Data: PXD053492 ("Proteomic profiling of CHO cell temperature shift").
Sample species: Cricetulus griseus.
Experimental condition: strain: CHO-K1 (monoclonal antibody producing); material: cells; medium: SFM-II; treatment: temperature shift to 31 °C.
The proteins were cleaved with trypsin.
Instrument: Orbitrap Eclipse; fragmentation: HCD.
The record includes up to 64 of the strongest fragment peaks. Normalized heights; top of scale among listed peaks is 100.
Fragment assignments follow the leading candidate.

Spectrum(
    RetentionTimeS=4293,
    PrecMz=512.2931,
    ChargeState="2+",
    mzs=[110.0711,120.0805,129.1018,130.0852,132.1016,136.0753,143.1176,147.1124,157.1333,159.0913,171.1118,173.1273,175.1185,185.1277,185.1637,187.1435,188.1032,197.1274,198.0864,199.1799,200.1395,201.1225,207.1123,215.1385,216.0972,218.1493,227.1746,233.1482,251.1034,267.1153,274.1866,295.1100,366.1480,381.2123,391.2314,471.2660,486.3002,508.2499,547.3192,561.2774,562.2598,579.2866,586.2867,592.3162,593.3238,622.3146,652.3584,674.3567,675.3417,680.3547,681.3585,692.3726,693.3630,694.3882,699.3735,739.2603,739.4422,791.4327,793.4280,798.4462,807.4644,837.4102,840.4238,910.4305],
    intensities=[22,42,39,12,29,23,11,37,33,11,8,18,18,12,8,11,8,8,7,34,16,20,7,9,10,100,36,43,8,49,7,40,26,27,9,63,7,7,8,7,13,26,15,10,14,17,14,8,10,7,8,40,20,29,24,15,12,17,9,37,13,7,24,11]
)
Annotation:
mz,ion
132.1016,y1
233.1482,y2
508.2499,b4
579.2866,b5
692.3726,b6
791.4327,b7
215.1385,y2-18
561.2774,b5-18
562.2598,b5-17
674.3567,b6-18
675.3417,b6-17
110.0711,immonium H
Peptide matches:
1. QLHEAIVTL (confident, 99%)
Modifications: none
Chemical formula: C46H78N12O14
Share of listed intensity explained: 18%
Bond coverage: 5 of 8
Taxon: Cricetulus griseus
Measured neutral mass: 1022.572 Da
Termini: one end was not made by the enzyme